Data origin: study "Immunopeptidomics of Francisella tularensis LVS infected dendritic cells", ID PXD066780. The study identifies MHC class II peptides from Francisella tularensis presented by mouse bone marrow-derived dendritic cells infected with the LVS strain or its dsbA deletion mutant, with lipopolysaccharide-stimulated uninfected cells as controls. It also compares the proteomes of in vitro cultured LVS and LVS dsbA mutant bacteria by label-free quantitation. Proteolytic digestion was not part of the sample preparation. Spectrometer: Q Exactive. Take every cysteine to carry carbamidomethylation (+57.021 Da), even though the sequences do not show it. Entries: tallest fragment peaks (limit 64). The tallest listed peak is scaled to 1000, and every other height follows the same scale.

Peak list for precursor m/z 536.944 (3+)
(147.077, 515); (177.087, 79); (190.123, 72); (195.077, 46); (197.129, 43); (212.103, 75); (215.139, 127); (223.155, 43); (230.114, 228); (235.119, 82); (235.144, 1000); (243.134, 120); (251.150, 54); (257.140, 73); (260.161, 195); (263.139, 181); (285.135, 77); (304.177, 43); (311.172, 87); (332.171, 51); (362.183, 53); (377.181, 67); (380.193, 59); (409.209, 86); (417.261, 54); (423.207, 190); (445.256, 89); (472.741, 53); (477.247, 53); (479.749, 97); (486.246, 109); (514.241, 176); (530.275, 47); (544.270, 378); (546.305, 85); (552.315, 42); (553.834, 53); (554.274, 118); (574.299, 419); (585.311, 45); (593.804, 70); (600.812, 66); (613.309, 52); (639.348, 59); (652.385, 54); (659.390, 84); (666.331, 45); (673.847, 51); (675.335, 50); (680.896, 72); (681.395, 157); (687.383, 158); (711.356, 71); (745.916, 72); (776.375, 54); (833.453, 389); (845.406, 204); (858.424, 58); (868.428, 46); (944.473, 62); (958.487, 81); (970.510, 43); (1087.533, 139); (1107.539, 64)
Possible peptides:
1. YVTQFHPPHIEIQ	very strong
Formula: C76H109N19O20
Calculated monoisotopic mass: 1607.8096 Da
Intensity explained: 53%
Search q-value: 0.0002
Protein match: Beta-2-microglobulin (B2m, P01887)
Location: 46-58
Species: Mus musculus
Precursor neutral mass: 1607.810 Da
Stretches of unproven order: Y1-V2, T3-F5, I10-E11
What each peak is:
235.144  a2
147.077  y1
574.299  internal PPHIE
833.453  y7
260.161  y2
263.139  b2
514.241  internal TQFH
687.383  internal PPHIEI
243.134  y2-NH3
554.274  b9^2
445.256  internal PPHI
311.172  y5-H2O^2
377.181  internal TQF
1107.539  b9
639.348  y5
380.193  internal HIE
776.375  b6
362.183  internal HIE-H2O
477.247  y8-NH3^2
332.171  internal HPP
673.847  y11^2
675.335  b11^2
666.331  b11-H2O^2
970.510  y8